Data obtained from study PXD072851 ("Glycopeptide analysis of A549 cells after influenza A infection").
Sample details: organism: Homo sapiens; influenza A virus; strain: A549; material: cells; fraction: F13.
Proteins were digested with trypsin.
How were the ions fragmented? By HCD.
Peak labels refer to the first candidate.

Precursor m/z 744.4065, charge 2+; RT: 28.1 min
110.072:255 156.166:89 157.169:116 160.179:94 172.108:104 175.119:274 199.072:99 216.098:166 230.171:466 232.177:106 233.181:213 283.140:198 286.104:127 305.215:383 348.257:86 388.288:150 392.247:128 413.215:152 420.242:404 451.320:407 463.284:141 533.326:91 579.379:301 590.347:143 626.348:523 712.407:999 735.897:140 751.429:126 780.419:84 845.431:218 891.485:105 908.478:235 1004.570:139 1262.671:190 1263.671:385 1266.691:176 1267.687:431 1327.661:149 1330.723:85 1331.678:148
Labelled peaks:
m/z 305.215: whole tag
m/z 392.247: a1
m/z 420.242: b1
m/z 451.320: y1
m/z 533.326: b2
m/z 579.379: y2
m/z 590.347: b3
m/z 712.407: parent-CH4SO²⁺
m/z 735.897: parent-NH3²⁺
m/z 751.429: y4
m/z 845.431: b6-CH4SO
m/z 891.485: y6-CH4SO
m/z 1004.570: y7-CH4SO
Match: [TMTpro]-DLGM[Oxidation]GDQK[TMTpro] (99%)
Modifications: a TMTpro tag on the N-terminus, oxidation on M4 and a TMTpro tag on K8 | Chemical formula: C50[13C]14H108N12[15N]4O21S | Calculated mass: 1486.7947 Da | Mass error: +2.5 ppm | Matched intensity: 41% | Backbone bonds with an ion: 6 of 7 | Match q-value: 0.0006 | Protein: Sodium/hydrogen exchanger 7 (SLC9A7, Q96T83) | Location: 702-709 | Stretches of unproven order: G5-D6